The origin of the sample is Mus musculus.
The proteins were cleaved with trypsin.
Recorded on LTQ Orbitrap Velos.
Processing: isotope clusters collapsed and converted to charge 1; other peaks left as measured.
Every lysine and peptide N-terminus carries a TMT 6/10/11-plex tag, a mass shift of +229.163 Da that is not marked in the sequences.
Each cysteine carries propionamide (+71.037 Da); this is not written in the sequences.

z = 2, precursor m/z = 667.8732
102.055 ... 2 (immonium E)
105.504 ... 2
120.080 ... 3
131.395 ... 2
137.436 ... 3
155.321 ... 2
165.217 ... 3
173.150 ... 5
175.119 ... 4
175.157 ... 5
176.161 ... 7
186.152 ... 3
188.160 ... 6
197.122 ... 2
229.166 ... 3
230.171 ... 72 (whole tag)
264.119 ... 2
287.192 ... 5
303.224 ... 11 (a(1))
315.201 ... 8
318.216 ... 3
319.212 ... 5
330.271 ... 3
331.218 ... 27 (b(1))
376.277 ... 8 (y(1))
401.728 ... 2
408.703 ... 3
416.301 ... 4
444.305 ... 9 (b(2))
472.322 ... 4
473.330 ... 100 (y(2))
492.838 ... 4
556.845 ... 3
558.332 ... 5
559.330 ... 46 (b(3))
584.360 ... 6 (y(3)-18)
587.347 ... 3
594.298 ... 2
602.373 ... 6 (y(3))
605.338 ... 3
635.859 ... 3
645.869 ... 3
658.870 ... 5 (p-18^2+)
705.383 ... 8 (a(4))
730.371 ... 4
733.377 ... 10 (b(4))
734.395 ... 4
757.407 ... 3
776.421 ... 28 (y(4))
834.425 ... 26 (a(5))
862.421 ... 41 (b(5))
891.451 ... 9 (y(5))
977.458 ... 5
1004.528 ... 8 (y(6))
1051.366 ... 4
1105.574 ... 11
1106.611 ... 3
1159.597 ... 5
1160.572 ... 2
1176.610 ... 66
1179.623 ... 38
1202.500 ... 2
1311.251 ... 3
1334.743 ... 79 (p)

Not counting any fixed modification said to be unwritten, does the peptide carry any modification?
No, none.

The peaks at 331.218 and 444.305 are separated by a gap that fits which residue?
A difference of 113.087 is observed; it matches leucine or isoleucine (L/I), residue mass 113.084.

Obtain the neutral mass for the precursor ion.
1333.732 Da, i.e. (m/z − 1.00728) × 2.

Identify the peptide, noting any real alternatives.
TLDCEPK, high

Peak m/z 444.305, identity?
The peak at m/z 444.305 comes from b(2), that is, the first 2 residues (TL), charge 1+.

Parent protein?
Glutamine synthetase (Glul, P15105), residues 46 to 52 (other genes whose proteins hold it: 2).